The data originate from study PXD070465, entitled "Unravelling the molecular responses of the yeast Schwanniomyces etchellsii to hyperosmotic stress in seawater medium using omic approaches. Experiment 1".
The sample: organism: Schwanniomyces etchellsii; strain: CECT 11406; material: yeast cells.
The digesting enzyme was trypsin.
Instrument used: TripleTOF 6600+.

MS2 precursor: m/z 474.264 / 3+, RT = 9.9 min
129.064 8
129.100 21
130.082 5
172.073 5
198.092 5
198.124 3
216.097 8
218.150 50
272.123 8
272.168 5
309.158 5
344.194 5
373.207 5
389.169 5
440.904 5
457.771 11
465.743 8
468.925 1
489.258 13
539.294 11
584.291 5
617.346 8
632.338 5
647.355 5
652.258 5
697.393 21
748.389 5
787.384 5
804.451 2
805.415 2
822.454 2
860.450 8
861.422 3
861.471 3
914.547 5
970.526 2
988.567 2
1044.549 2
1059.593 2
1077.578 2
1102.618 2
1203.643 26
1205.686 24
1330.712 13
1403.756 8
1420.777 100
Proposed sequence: TNKYPSLKGVDAK [good, 90%]
PTMs: none; Formula: C63H105N17O20; Share of listed intensity explained: 59%; Cleavages seen: 5 of 12; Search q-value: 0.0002
Ions assigned:
216.097	b2
218.150	y2
272.123	int(GVD)
344.194	b3
457.771	y9++
489.258	y5
539.294	y10++
787.384	b7-NH3
914.547	y9
1059.593	y10-H2O
1077.578	y10
1203.643	b11
1205.686	y11
1420.777	parent